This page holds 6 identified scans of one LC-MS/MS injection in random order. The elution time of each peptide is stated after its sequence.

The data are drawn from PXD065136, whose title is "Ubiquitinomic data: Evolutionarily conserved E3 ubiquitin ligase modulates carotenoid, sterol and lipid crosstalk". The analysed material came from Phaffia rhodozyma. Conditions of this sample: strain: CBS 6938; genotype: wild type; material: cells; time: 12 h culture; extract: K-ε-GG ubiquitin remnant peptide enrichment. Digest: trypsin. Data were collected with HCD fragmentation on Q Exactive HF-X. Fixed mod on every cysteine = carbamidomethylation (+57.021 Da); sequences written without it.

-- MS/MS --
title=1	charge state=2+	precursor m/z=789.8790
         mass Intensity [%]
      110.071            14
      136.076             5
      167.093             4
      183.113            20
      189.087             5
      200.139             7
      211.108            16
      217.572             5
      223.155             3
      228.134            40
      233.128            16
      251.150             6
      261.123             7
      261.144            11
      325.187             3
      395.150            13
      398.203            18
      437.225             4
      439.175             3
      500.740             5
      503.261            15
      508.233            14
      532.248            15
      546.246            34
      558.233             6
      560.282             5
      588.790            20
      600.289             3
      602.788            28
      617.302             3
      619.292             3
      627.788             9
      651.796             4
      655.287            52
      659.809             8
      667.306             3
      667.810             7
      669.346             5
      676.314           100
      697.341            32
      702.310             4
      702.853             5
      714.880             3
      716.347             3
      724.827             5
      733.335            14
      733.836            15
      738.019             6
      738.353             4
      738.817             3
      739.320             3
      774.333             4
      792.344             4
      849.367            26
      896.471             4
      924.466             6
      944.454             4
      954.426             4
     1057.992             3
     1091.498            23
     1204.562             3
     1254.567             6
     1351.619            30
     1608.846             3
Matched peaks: {"y10^2+": 676.31, "y5": 655.29, "b2": 228.13, "int(PYK(+114.04)GH)": 697.34, "y10": 1351.62, "y7": 849.37, "y8": 1091.50, "y3": 398.20, "b2-NH3": 211.11, "int(PY-CO)": 233.13, "int(PYK(+114.04))": 503.26, "y11^2+ isotope": 733.84, "imm H": 110.07, "y11^2+": 733.34, "int(PCHI)": 508.23, "int(HPC)": 395.15, "y2": 261.14, "y9^2+": 627.79, "b10^2+": 659.81, "a2": 200.14, "int(PY)": 261.12, "b7": 924.47, "int(HI)": 251.15, "y4": 558.23, "y9": 1254.57, "imm Y": 136.08, "y11-NH3^2+": 724.83, "int(PYK(+114.04)G)": 560.28, "a7": 896.47, "y6": 792.34, "int(K(+114.04)GH)": 437.23, "y6-H2O": 774.33, "b3": 325.19, "int(YK(+114.04)GH)": 600.29, "int(HI-CO)": 223.16, "b11^2+": 716.35, "int(NPYK(+114.04))": 617.30, "y10-H2O^2+": 667.31}
Peptide candidates:
* INPYK(+114.04)GHPCHIE (almost certain)
tR = 26.3 min

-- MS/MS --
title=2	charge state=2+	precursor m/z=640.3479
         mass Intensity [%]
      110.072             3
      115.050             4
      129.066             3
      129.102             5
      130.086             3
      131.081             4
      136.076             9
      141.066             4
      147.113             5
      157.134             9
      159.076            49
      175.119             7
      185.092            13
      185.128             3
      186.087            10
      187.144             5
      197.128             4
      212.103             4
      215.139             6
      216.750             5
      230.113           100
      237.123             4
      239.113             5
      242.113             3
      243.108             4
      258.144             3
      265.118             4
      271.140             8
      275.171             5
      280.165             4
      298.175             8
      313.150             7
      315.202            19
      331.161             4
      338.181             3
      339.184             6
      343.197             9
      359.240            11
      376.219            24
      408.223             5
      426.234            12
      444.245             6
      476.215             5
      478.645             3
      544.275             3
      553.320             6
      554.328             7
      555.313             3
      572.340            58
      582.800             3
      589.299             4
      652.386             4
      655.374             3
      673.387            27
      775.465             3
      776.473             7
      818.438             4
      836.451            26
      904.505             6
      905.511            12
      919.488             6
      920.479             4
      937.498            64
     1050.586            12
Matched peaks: {"b3": 230.11, "y8": 937.50, "y5": 572.34, "b2": 159.08, "y6": 673.39, "y7": 836.45, "y3": 376.22, "a4": 315.20, "b5-H2O": 426.23, "y9": 1050.59, "int(AI-CO)": 157.13, "imm Y": 136.08, "b4": 343.20, "int(TPV)": 298.18, "y5-H2O": 554.33, "y8-H2O": 919.49, "b5": 444.25, "int(IT)": 215.14, "y1": 147.11, "y1-H2O": 129.10, "int(IT-CO)": 187.14, "y2": 275.17, "int(PV)": 197.13, "b2-H2O": 141.07, "a2": 131.08, "b3-H2O": 212.10, "int(TY-CO)": 237.12, "y7-H2O": 818.44, "int(TY)": 265.12, "b6-H2O": 589.30, "int(TPV-H2O)": 280.17, "y8-NH3": 920.48, "y1-NH3": 130.09, "int(AI)": 185.13, "y2-NH3": 258.14, "int(GA)": 129.07, "y6-H2O": 655.37, "y5-NH3": 555.31}
Peptide candidates:
* TGAITYTPVTQK (almost certain)
tR = 40.9 min

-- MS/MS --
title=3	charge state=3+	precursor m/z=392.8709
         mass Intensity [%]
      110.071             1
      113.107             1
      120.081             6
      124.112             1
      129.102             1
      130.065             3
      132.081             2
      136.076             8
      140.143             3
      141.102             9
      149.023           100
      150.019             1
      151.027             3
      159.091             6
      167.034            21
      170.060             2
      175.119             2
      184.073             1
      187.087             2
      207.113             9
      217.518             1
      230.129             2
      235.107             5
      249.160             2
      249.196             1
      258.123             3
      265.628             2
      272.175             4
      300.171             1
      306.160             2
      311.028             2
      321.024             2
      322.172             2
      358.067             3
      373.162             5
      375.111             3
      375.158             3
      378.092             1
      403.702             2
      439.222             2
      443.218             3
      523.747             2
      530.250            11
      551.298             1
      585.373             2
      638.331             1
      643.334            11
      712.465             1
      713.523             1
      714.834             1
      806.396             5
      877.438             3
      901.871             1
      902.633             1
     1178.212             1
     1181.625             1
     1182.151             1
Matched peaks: {"y5": 643.33, "y4": 530.25, "imm Y": 136.08, "imm W": 159.09, "y6": 806.40, "a2": 272.18, "y3": 443.22, "y7": 877.44, "y6^2+": 403.70, "y1": 175.12, "y2": 306.16, "y8-NH3^2+": 523.75, "y5^2+": 322.17, "y4^2+": 265.63, "y7^2+": 439.22, "b2": 300.17, "imm H": 110.07}
Peptide candidates:
* LWAYLSHMR (almost certain)
tR = 73.9 min

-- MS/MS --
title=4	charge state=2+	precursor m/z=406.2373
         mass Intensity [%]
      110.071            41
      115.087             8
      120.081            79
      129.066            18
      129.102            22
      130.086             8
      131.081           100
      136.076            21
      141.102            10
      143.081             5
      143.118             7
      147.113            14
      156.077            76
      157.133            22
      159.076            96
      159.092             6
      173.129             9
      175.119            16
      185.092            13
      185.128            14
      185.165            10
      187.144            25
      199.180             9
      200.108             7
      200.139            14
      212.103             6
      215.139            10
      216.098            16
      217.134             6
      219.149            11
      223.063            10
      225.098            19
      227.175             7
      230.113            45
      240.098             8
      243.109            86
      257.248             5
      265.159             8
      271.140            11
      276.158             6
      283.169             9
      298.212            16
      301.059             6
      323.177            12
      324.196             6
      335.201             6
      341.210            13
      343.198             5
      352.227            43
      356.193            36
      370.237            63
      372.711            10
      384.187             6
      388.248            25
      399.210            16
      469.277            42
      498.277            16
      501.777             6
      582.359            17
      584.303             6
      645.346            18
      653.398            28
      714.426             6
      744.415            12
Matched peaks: {"a2": 131.08, "b2": 159.08, "y2": 243.11, "y1": 156.08, "b3": 230.11, "y4": 469.28, "imm H": 110.07, "y3": 356.19, "y6": 653.40, "int(AL-CO)": 157.13, "y2-H2O": 225.10, "y5": 582.36, "int(ALL)": 298.21, "int(AL)": 185.13, "int(LL-CO)": 199.18, "int(AA-CO)": 115.09, "int(LL)": 227.18, "b3-H2O": 212.10, "int(AA)": 143.08, "b4": 343.20}
Peptide candidates:
* SAALLLSH (almost certain)
tR = 46.7 min

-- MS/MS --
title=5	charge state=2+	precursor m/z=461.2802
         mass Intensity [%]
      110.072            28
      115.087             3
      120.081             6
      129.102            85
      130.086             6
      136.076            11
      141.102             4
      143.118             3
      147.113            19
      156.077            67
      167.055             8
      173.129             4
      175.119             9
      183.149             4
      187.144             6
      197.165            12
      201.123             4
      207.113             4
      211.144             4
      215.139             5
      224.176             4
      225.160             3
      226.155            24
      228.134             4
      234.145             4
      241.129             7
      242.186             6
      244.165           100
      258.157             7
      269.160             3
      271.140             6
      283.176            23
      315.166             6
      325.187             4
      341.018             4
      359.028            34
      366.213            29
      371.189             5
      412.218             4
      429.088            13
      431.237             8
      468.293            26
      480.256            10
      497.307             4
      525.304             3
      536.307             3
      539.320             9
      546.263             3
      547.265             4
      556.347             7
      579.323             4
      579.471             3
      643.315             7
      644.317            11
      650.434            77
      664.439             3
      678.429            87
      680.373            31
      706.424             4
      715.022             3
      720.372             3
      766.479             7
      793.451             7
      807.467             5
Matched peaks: {"y1": 156.08, "y6": 680.37, "y3": 366.21, "imm H": 110.07, "y4": 480.26, "b5-NH3": 539.32, "y7": 793.45, "b5": 556.35, "b7": 766.48, "int(TVN)": 315.17, "b2": 242.19, "b2-H2O": 224.18, "int(NPL)": 325.19, "y5": 579.32, "int(TVNP)": 412.22, "y2": 269.16, "b2-NH3": 225.16}
Peptide candidates:
* KITVNPLH (almost certain)
tR = 32.5 min

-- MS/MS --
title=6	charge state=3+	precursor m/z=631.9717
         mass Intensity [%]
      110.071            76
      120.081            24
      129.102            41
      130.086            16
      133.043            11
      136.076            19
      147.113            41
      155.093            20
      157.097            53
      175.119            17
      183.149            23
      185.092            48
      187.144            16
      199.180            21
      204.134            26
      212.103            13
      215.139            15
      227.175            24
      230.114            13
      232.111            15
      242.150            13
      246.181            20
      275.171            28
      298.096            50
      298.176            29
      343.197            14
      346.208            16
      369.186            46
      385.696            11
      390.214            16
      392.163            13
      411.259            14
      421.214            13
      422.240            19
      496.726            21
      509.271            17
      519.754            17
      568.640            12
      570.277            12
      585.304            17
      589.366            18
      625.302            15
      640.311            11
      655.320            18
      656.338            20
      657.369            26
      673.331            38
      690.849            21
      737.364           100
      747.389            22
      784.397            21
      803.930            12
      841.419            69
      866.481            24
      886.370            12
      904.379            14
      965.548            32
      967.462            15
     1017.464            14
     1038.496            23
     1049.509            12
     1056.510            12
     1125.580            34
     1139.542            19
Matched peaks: {"y6": 737.36, "imm H": 110.07, "b8": 841.42, "y6^2+": 369.19, "y1": 147.11, "y1-H2O": 129.10, "b6": 673.33, "y2": 275.17, "imm F": 120.08, "imm Y": 136.08, "b6-H2O": 655.32, "y4": 509.27, "y3": 346.21, "y1-NH3": 130.09, "int(PMY)": 392.16, "b8^2+": 421.21, "y5": 640.31, "imm C(cam)": 133.04, "b7^2+": 385.70}
Peptide candidates:
* SVHTFTPAGCVPMYAQK (almost certain)
tR = 64.0 min